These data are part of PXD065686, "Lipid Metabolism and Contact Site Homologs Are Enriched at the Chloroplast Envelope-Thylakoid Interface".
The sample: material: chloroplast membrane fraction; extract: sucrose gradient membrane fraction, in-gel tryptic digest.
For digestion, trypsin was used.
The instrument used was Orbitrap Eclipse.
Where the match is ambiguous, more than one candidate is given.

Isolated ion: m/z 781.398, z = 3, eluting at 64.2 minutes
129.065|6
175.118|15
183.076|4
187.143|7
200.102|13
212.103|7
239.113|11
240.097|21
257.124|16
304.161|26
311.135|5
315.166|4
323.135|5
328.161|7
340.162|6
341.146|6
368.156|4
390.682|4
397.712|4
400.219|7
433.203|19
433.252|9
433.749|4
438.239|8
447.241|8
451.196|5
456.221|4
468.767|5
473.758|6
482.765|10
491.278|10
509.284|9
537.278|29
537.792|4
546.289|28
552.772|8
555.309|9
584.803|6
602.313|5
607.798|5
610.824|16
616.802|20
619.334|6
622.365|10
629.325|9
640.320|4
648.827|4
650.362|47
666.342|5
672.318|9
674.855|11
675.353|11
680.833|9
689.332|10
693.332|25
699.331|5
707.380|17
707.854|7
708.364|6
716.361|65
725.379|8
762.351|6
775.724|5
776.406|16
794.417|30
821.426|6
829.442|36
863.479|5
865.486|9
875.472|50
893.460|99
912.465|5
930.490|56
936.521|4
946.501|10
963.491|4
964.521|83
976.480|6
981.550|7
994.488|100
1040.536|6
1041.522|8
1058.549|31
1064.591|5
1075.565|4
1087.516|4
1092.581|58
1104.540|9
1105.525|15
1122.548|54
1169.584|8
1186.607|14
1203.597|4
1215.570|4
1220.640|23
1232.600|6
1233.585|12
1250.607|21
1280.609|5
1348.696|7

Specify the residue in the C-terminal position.
The residue is arginine (R).

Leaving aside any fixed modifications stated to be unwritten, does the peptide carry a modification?
Yes. Modification(s): oxidation on M17.

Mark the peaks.
175.118 → y1 +R
304.161 → y2 +E
433.203 → y3 +E
546.289 → y4 +I
390.682 → y6²⁺ +SM(ox)
994.488 → y8 +TL
1122.548 → y9 +Q
1250.607 → y10 +Q
400.219 → b4
537.278 → b5 +H
650.362 → b6 +I
707.380 → b7 +G
794.417 → b8 +S
397.712 → b8²⁺
964.521 → b10 +VA
482.765 → b10²⁺
1092.581 → b11 +Q
1220.640 → b12 +Q
610.824 → b12²⁺
1348.696 → b13 +Q
674.855 → b13²⁺
725.379 → b14²⁺ +T
629.325 → y5-CH4SO
716.361 → y6-CH4SO
762.351 → y6-H2O
829.442 → y7-CH4SO
930.490 → y8-CH4SO
976.480 → y8-H2O
1058.549 → y9-CH4SO
1104.540 → y9-H2O
1105.525 → y9-NH3
552.772 → y9-H2O²⁺
1186.607 → y10-CH4SO
1232.600 → y10-H2O
1233.585 → y10-NH3
616.802 → y10-H2O²⁺
680.833 → y11-H2O²⁺
776.406 → b8-H2O
875.472 → b9-H2O
438.239 → b9-H2O²⁺
473.758 → b10-H2O²⁺
537.792 → b11-H2O²⁺
602.313 → b12-NH3²⁺
666.342 → b13-NH3²⁺
509.284 → a5
622.365 → a6
936.521 → a10
1064.591 → a11
775.724 → p-NH3³⁺
200.102 → int AQ
257.124 → int QQ
315.166 → int GSVA
328.161 → int AQQ
456.221 → int AQQQ
675.353 → b13²⁺ isotope

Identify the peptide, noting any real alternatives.
TGIQHIGSVAQQQTLSM(ox)IEER, 99%

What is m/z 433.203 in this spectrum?
Ion: y3. m/z: 433.203. Corresponds to the last 3 residues (EER), charge 1+.

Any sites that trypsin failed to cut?
No missed cleavages.

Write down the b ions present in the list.
b4, b5, b6, b7, b8, b10, b11, b12, b13 and b14.